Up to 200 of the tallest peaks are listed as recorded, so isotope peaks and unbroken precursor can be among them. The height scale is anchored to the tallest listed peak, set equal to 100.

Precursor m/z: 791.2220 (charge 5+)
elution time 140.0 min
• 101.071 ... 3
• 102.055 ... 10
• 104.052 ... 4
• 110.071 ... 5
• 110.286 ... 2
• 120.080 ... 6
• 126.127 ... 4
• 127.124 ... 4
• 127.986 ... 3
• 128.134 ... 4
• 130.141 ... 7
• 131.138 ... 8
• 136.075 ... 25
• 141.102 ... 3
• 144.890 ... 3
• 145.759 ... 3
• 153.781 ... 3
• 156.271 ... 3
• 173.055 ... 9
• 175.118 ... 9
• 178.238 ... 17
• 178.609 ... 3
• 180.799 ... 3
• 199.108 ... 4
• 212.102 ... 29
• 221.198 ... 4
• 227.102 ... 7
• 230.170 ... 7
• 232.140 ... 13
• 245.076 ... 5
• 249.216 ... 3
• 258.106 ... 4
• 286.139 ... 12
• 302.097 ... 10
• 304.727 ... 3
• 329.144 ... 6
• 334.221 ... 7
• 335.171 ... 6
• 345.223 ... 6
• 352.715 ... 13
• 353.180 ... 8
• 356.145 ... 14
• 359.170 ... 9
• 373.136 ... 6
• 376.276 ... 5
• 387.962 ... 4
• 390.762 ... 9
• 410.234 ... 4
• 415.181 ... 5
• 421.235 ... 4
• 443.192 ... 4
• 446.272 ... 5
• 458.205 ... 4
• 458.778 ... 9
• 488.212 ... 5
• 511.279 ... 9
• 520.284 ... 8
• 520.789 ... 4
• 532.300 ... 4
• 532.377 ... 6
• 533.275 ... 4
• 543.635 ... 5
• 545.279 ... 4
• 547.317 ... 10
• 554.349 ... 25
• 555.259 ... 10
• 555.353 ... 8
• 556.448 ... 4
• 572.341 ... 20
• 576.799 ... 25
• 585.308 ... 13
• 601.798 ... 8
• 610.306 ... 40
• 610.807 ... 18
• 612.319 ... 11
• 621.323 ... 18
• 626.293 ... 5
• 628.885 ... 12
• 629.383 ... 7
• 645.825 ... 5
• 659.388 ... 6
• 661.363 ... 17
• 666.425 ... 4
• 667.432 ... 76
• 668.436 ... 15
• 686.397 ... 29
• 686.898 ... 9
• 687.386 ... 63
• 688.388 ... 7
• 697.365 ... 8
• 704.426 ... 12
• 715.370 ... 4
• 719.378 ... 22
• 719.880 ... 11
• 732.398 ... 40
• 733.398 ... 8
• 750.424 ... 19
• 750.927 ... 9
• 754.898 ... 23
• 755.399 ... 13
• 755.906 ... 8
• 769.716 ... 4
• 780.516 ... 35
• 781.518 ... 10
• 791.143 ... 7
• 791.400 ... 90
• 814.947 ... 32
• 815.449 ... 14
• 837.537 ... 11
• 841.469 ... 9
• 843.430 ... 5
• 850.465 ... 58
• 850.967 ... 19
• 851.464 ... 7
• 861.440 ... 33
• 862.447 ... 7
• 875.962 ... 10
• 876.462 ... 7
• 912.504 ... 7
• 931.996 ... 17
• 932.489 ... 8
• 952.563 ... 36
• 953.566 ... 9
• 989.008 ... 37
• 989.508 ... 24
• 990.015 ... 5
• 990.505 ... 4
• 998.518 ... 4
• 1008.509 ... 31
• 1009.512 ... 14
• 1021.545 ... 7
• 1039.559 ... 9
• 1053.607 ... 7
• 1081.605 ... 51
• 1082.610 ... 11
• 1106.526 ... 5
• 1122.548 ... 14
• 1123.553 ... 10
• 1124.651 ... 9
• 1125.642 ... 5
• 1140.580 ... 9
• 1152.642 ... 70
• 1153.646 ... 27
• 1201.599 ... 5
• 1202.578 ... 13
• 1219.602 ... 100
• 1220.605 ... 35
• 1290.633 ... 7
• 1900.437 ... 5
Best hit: (tmt)-K(tmt)DVDVQIDQEAYLPEEIAGGVEIYN(deam)GDRK(tmt) - 0.95
Modified residues: a TMT 6/10/11-plex tag on the N-terminus, a TMT 6/10/11-plex tag on K1, deamidation on N25 and a TMT 6/10/11-plex tag on K29
Error: +0.4 ppm
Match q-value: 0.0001
Protein: ATPase H+ transporting V1 subunit E1 (ATP6V1E1, A0ABI7Z0R8)
Protein positions: 161-189
Residues the ladder does not order: D2-D4, V5-Q6, P14-E15, E16-I17, G19-Y24, G26-D27
Fragment annotation: 101.071 [imm Q] | 102.055 [imm E] | 126.127 [reporter ion] | 127.124 [reporter ion] | 128.134 [reporter ion] | 130.141 [reporter ion] | 131.138 [reporter ion] | 136.075 [imm Y] | 230.170 [cleaved tag] | 286.139 [internal-GVE] | 329.144 [internal-QEA] | 352.715 [y4^2+] | 356.145 [internal-PEE] | 373.136 [internal-DQE] | 376.276 [y1] | 410.234 [y5^2+] | 458.778 [b4^2+] | 532.377 [y2] | 572.341 [b6^2+] | 628.885 [b7^2+] | 629.383 [b7^2+ isotope] | 686.397 [b8^2+] | 686.898 [b8^2+ isotope] | 697.365 [y17^3+] | 704.426 [y4] | 719.378 [y11^2+] | 719.880 [y11^2+ isotope] | 750.424 [b9^2+] | 750.927 [b9^2+ isotope] | 754.898 [y12^2+] | 755.399 [y12^2+ isotope] | 755.906 [y12^2+ 2nd isotope] | 814.947 [b10^2+] | 815.449 [b10^2+ isotope] | 850.465 [b11^2+] | 850.967 [b11^2+ isotope] | 851.464 [b11^2+ 2nd isotope] | 875.962 [y14^2+] | 876.462 [y14^2+ isotope] | 931.996 [b12^2+] | 932.489 [b12^2+ isotope] | 989.008 [y16^2+] | 989.508 [y16^2+ isotope] | 990.015 [y16^2+ 2nd isotope] | 1122.548 [y28^3+]

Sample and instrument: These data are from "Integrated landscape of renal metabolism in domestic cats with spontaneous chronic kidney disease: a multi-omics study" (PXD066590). Taxonomy: Felis catus. Experimental condition: material: kidney cortex. Enzymatic digestion was performed using trypsin. Recorded on Orbitrap Fusion Lumos.